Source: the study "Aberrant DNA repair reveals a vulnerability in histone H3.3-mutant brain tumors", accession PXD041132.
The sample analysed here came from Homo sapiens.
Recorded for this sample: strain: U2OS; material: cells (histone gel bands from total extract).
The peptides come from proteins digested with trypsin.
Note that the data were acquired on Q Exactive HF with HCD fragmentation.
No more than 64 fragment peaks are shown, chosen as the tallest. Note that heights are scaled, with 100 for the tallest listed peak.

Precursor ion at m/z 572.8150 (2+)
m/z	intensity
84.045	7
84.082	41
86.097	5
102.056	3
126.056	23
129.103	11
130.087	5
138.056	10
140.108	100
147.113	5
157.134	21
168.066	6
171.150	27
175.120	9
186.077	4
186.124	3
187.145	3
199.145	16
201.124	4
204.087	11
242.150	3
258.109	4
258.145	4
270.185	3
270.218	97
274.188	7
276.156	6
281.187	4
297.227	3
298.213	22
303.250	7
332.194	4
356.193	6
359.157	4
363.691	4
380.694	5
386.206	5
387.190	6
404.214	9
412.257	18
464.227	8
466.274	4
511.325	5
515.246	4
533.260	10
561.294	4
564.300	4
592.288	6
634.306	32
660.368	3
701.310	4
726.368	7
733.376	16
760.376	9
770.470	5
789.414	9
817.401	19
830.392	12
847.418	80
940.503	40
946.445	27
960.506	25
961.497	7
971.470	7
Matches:
* K(+56.03)LNVTEQEK, 90%
Mods: propionylation on K1
Precursor error: +1.7 ppm
Intensity explained: 53%
Cleavages seen: 8 of 8
Measured neutral mass: 1143.615 Da
Fragment annotation:
147.113 → y1
276.156 → y2
404.214 → y3
533.260 → y4
634.306 → y5
733.376 → y6
847.418 → y7
960.506 → y8
298.213 → b2
412.257 → b3
511.325 → b4
129.103 → y1-H2O
130.087 → y1-NH3
258.145 → y2-H2O
386.206 → y3-H2O
387.190 → y3-NH3
515.246 → y4-H2O
830.392 → y7-NH3
281.187 → b2-NH3
157.134 → a1
270.218 → a2
564.300 → parent-NH3 2+
201.124 → int. VT
258.109 → int. EQ
359.157 → int. TEQ
84.045 → imm(E-H2O)
84.082 → imm(K-NH3)
86.097 → imm(L/I)
102.056 → imm(E)